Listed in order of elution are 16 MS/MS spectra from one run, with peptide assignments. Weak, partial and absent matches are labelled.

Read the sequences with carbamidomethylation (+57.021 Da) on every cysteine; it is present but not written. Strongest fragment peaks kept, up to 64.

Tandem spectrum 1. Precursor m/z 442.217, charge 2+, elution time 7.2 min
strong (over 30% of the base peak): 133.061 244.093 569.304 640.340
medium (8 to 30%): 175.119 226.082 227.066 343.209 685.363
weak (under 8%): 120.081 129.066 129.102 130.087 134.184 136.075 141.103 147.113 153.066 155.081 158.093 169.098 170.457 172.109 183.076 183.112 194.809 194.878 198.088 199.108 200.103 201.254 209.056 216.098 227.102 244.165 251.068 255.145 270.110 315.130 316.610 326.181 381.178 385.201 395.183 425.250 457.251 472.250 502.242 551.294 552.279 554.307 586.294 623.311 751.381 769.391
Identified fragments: 244.09 is b2, 640.34 is y5, 227.07 is b2-NH3, 226.08 is b2-H2O, 129.10 is y1-H2O, 216.10 is a2, 623.31 is y5-NH3, 147.11 is y1, 130.09 is y1-NH3
Candidate peptides:
1. QDHQLDK - 25%

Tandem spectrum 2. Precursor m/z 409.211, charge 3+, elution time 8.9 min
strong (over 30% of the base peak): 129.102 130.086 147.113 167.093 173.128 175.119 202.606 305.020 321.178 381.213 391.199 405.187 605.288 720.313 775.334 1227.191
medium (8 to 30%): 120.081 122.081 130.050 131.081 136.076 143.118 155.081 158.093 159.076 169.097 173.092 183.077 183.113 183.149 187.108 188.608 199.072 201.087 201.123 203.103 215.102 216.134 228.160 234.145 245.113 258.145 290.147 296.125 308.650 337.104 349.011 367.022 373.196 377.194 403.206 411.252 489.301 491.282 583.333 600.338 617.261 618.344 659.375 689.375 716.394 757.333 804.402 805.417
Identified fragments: -
Candidate peptides: unassigned

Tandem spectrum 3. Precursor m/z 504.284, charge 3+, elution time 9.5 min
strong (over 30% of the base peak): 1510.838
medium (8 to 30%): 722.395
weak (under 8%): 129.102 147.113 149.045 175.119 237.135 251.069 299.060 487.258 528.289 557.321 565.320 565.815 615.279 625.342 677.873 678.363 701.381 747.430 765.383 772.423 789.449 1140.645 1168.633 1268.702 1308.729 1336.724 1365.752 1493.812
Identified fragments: 1510.84 is precursor, 722.40 is y8, 565.32 is y12^2, 1308.73 is a15, 625.34 is y7, 1168.63 is b13, 175.12 is y1, 789.45 is b8, 1365.75 is y14-NH3, 1336.72 is b15, 772.42 is b8-NH3, 1140.65 is a13, 1268.70 is y13-NH3, 528.29 is y6
Candidate peptides:
1. AGPRPGPRPPGGAPAR - 90%

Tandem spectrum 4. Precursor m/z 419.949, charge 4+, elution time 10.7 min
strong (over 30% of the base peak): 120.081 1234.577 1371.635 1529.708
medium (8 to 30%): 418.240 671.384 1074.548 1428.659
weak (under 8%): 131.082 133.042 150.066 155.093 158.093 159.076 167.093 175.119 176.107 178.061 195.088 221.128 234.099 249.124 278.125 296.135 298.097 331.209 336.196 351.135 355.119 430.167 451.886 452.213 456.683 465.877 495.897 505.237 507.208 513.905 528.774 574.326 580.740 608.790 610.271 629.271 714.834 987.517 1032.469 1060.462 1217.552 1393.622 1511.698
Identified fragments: 1234.58 is y11, 120.08 is imm(F), 1371.64 is y12, 1529.71 is y14, 1074.55 is y10, 1428.66 is y13, 671.38 is y7, 418.24 is y4, 195.09 is GH internal, 175.12 is y1, 1511.70 is y14-H2O, 167.09 is GH-CO internal, 296.14 is TGH internal, 1217.55 is y11-NH3, 221.13 is a2, 987.52 is y9, 714.83 is y13^2, 331.21 is y3, 608.79 is y11-H2O^2, 133.04 is imm(C(cam)), 158.09 is y1-NH3, 159.08 is TG internal, 278.13 is TGH-H2O internal, 574.33 is y6, 528.77 is y10-H2O^2, 249.12 is b2, 131.08 is TG-CO internal, 580.74 is b10^2, 336.20 is y7^2, 298.10 is HC internal, 355.12 is GHC internal
Candidate peptides:
1. FTGHCSCRPGVSGVR - 99%

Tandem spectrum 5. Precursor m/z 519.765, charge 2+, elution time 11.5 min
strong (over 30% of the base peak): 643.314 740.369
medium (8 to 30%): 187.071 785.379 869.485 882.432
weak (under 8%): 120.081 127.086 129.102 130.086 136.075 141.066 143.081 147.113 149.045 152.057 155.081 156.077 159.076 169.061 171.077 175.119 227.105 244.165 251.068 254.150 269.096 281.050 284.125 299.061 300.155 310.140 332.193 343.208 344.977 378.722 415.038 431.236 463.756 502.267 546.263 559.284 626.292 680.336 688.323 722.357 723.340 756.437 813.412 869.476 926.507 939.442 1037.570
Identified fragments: 785.38 is y7, 882.43 is y8, 175.12 is y1, 129.10 is a2, 559.28 is y5, 688.32 is y6, 254.15 is b3, 343.21 is y3
Candidate peptides:
1. VGPPESEPAR - 99%
Likely interfering peptide: EGIPPDQQR (2+), giving 187.07 is b2, 300.16 is b3, 431.24 is y3, 546.26 is y4, 643.31 is y5, 740.37 is y6

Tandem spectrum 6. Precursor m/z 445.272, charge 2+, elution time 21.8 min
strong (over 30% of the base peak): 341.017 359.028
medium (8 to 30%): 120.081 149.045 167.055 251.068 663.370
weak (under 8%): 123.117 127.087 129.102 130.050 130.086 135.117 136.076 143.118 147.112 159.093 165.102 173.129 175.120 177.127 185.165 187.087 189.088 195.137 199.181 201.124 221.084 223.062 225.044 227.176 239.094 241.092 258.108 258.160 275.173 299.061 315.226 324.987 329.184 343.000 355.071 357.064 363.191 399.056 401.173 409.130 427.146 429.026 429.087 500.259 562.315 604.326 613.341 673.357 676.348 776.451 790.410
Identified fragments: 663.37 is y6, 199.18 is a2, 129.10 is y1-H2O, 147.11 is y1, 130.09 is y1-NH3, 776.45 is y7, 562.32 is y5, 227.18 is b2, 275.17 is y2
Candidate peptides:
1. LLTSSLQK - 90%

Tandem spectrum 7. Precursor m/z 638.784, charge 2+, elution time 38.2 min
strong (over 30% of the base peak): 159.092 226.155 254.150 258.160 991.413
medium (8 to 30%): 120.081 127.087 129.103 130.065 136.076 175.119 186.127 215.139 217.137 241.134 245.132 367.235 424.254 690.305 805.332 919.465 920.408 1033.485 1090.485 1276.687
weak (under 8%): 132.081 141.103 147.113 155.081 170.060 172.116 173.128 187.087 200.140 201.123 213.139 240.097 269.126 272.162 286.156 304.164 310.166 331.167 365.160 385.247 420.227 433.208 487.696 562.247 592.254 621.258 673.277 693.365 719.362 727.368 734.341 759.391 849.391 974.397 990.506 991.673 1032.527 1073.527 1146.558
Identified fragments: 991.41 is y7, 258.16 is a2, 159.09 is imm(W), 805.33 is y6, 690.31 is y5, 1090.49 is y8, 175.12 is y1, 286.16 is b2, 304.16 is y2, 562.25 is y4, 673.28 is y5-NH3, 433.21 is y3, 487.70 is y7-NH3^2
Candidate peptides:
1. WVWDQEEER - 99%

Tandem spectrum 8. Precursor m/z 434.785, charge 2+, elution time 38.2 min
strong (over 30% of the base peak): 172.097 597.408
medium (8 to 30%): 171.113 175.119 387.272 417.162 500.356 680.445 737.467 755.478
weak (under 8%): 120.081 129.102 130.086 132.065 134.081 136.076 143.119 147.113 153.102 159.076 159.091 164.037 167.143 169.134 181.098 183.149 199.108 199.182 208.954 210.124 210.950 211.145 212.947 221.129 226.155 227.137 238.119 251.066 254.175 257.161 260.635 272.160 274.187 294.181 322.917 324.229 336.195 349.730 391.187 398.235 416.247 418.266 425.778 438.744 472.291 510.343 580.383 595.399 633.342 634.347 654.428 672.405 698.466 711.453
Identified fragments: 597.41 is y5, 737.47 is y7-H2O, 500.36 is y4, 755.48 is y7, 387.27 is y3, 171.11 is b2, 680.45 is y6-H2O, 175.12 is y1, 183.15 is PL-CO internal, 211.15 is PL internal, 272.16 is b3, 153.10 is b2-H2O, 274.19 is y2, 159.08 is GT internal, 143.12 is a2, 580.38 is y5-NH3, 181.10 is TP-H2O internal, 324.23 is PLL internal, 257.16 is y2-NH3, 349.73 is y6^2, 425.78 is precursor-H2O^2, 199.11 is TP internal
Candidate peptides:
1. LGTPLLVR - 99%

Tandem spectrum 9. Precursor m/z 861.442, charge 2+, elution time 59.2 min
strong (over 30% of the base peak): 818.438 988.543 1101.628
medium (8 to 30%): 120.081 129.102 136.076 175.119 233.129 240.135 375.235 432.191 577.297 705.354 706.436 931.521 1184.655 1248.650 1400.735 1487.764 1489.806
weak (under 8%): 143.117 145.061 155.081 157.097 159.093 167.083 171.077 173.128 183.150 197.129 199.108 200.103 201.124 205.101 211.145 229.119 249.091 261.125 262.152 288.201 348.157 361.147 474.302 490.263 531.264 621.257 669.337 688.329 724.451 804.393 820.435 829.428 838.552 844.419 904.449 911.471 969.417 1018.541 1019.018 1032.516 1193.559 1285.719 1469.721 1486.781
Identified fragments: 988.54 is y9, 1101.63 is y10, 818.44 is y7, 705.35 is y6, 577.30 is y5, 931.52 is y8, 175.12 is y1, 375.24 is y3, 240.14 is b3-H2O, 1400.74 is y13-CH4SO, 261.13 is M(+15.99)L internal, 201.12 is SL internal, 904.45 is b9, 145.06 is b2, 490.26 is y4, 173.13 is SL-CO internal, 688.33 is y6-NH3, 1285.72 is y12-CH4SO, 229.12 is LD internal, 249.09 is TM(+15.99) internal, 262.15 is y2, 621.26 is b6
Candidate peptides:
1. GSLDTM(+15.99)LGLLQSDLSR - 99%
Likely interfering peptide: TMQALPYSTVGNSNNYLHLSVLR (3+), giving 288.20 is y2, 432.19 is b4, 474.30 is y4, 724.45 is y6, 1486.78 is y13

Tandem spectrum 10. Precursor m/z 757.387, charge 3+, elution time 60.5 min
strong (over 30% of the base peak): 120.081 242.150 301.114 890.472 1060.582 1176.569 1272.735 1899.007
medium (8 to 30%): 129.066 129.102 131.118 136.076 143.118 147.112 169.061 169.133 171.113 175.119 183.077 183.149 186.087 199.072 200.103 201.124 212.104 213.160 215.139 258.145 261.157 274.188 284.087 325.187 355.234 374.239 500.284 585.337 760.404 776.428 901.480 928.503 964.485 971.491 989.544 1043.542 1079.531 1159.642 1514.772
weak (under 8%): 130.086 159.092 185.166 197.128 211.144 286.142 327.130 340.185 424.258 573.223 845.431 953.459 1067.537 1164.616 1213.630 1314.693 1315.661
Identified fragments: 1899.01 is y16, 301.11 is b3, 120.08 is imm(F), 186.09 is b2, 585.34 is y5, 169.06 is b2-NH3, 129.10 is y1-H2O, 147.11 is y1, 284.09 is b3-NH3, 901.48 is y15^2, 928.50 is y8, 258.15 is y2-NH3, 374.24 is y3, 130.09 is y1-NH3, 340.19 is PLE internal, 1164.62 is y10
Candidate peptides:
1. GQDAPLEFTFHVEITPNVQK - 90%
Likely interfering peptide: IQLVAVNYIPEVR (2+), giving 175.12 is y1, 242.15 is b2, 274.19 is y2, 355.23 is b3, 500.28 is y4, 776.43 is y6, 890.47 is y7, 989.54 is y8, 1060.58 is y9, 1159.64 is y10, 1272.74 is y11

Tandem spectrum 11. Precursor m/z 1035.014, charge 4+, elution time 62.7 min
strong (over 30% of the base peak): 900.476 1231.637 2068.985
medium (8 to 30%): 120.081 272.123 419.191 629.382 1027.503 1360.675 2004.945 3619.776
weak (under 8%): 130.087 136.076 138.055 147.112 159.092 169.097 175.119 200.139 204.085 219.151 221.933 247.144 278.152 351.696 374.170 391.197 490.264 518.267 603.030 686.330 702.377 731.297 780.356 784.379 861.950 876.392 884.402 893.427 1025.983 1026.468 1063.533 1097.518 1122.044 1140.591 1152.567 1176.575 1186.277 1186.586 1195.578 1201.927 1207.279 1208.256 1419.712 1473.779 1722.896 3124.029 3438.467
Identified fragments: 1231.64 is y11, 900.48 is y8, 3619.78 is y32, 272.12 is b3, 1360.68 is y12, 419.19 is b4, 120.08 is imm(F), 490.26 is a5, 1207.28 is y32^3, 702.38 is y6, 247.14 is VF internal, 518.27 is b5, 1176.58 is y21^2, 1473.78 is y13, 391.20 is a4, 175.12 is y1, 136.08 is imm(Y), 1063.53 is y9, 351.70 is y6^2, 219.15 is VF-CO internal, 169.10 is PA internal
Candidate peptides:
1. GDVFVPM(+15.99)ESRPDVVLQGNQMSITFLEPAYPTPGHVHR - 70%
2. GDVFVPMESRPDVVLQGNQM(+15.99)SITFLEPAYPTPGHVHR - 15%

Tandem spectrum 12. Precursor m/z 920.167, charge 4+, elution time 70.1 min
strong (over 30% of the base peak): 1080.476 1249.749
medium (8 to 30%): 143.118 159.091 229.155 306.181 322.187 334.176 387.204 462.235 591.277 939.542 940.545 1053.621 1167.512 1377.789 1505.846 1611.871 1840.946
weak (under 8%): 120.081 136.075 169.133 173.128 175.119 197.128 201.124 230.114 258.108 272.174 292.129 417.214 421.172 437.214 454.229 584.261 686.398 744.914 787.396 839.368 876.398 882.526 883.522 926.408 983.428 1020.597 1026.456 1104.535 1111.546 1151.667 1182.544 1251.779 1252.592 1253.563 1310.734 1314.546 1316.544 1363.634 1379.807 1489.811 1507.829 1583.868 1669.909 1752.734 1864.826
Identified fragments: 1080.48 is y9, 159.09 is imm(W), 334.18 is IGY internal, 1167.51 is y10, 387.20 is b3, 322.19 is y2, 983.43 is y8, 1314.55 is y11, 173.13 is a2, 136.08 is imm(Y), 201.12 is b2, 926.41 is y7, 120.08 is imm(F), 437.21 is y3, 839.37 is y6, 1182.54 is b23^2, 584.26 is y10^2, 1363.63 is y12-CH4SO, 175.12 is y1, 230.11 is TGA internal, 1026.46 is b20^2
Candidate peptides:
1. SLWIGYSFLM(+15.99)HTGAGDQGGGQALM(+15.99)SPGSCLEDFR - 90%

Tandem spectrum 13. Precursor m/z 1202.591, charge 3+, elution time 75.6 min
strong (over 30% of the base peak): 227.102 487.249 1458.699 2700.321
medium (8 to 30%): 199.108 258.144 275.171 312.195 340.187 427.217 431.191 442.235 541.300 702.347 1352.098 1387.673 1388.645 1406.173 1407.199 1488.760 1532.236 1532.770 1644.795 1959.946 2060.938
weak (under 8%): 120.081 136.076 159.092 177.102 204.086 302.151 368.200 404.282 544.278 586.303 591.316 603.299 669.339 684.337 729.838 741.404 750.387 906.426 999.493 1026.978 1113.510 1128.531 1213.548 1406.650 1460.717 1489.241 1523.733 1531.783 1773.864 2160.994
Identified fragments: 2700.32 is y25, 227.10 is PE internal, 1458.70 is y13, 487.25 is y4, 1387.67 is y12, 340.19 is PEI internal, 1644.80 is y15, 702.35 is PEISFQ internal, 1406.17 is y26-NH3^2, 1959.95 is y17, 275.17 is y2, 541.30 is PSSAVV internal, 2060.94 is y18, 427.22 is PEIS internal, 199.11 is PE-CO internal, 431.19 is b4, 258.14 is y2-NH3, 120.08 is imm(F), 177.10 is a2, 159.09 is imm(W), 906.43 is b8, 999.49 is y9, 544.28 is b5, 302.15 is b3, 1773.86 is y16, 729.84 is y13^2, 136.08 is imm(Y)
Candidate peptides:
1. GFPEISFQPSSAVVVTWESVAPYQGPSRDPDQK - 90%

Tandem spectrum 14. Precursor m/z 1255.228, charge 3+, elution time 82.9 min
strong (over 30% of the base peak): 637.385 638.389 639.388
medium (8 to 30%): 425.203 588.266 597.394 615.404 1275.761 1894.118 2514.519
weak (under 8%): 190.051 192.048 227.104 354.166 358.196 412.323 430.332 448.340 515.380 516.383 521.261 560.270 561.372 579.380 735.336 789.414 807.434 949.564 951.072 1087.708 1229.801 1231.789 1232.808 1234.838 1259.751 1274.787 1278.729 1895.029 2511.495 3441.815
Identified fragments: -
Candidate peptides: no reliable match

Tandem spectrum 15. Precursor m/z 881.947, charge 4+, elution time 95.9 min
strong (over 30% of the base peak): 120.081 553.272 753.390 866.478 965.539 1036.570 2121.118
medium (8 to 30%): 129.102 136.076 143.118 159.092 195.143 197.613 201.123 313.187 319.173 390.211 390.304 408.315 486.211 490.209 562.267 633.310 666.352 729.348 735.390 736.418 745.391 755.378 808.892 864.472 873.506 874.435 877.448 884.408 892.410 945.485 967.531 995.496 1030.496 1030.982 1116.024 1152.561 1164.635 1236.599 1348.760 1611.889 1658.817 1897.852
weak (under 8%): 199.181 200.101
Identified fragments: 753.39 is y7, 866.48 is y8, 120.08 is imm(F), 553.27 is y5, 1036.57 is y10, 965.54 is y9, 666.35 is y6, 390.21 is y4, 1164.64 is y11, 136.08 is imm(Y), 1897.85 is b16-NH3, 633.31 is PAMYVA internal, 1116.02 is b19-NH3^2, 1348.76 is y13, 877.45 is precursor-H2O^4, 1030.98 is b17-NH3^2, 1236.60 is b21-NH3^2, 562.27 is PAMYV internal, 201.12 is LS internal, 319.17 is y3, 735.39 is y7-H2O, 892.41 is b15^2, 313.19 is AIQ internal, 729.35 is b6-H2O, 200.10 is QA internal
Candidate peptides:
1. EKM(+15.99)TQIMFETFNVPAMYVAIQAVLSLYASGR - 55%
2. EKMTQIM(+15.99)FETFNVPAMYVAIQAVLSLYASGR - 25%
3. EKMTQIMFETFNVPAM(+15.99)YVAIQAVLSLYASGR - 10%

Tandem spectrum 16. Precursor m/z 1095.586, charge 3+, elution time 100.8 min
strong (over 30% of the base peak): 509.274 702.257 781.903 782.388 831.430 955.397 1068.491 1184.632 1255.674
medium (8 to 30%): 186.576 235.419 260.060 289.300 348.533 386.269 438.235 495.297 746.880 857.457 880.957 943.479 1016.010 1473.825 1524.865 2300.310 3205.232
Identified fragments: 1184.63 is y11, 1068.49 is b11, 1255.67 is y12, 702.26 is b7, 955.40 is b10, 509.27 is y4, 438.24 is y3, 943.48 is y8, 1524.87 is y15, 495.30 is PGIVGA internal
Candidate peptides:
1. EGEEADAPGVIPGIVGAVVVAVAGAISSFIAYQK - 90%

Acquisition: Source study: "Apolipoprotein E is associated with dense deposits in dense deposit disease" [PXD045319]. Derived from Homo sapiens. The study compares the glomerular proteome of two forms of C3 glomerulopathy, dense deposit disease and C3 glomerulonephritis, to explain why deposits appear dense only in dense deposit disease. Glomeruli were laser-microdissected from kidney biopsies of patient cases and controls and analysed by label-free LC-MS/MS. Recorded for this sample: material: laser-microdissected glomeruli (FFPE kidney biopsy). The proteins had been digested by trypsin.